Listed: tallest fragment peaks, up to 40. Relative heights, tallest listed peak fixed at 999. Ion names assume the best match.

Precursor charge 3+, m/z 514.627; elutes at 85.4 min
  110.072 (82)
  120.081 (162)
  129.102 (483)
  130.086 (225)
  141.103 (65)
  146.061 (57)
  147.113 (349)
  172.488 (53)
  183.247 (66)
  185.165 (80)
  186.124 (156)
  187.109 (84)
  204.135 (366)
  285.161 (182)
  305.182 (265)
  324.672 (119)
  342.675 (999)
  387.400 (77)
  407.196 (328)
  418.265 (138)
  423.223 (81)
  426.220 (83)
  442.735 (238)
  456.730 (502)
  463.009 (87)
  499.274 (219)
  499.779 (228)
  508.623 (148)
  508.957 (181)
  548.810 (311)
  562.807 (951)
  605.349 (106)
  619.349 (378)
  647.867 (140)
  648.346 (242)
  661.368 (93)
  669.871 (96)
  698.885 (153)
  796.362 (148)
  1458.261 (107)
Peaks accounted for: 147.113 = y1, 204.135 = y2, 305.182 = y3, 418.265 = y4, 285.161 = b4^2+, 342.675 = b5^2+, 407.196 = b6^2+, 456.730 = b7^2+, 562.807 = b9^2+, 619.349 = b10^2+, 669.871 = b11^2+, 129.102 = y1-H2O, 130.086 = y1-NH3, 186.124 = y2-H2O, 187.109 = y2-NH3, 796.362 = b6-NH3, 508.623 = precursor-H2O^3+, 508.957 = precursor-H2O^3+ M+1
Proposed peptide: (+27.99)-IRRDDEVIVLTGK
Posterior probability: 0.75
Close rivals: none
Measured neutral mass: 1540.859 Da

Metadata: The enzyme used for digestion was trypsin. Instrument: Q Exactive (fragmentation by HCD).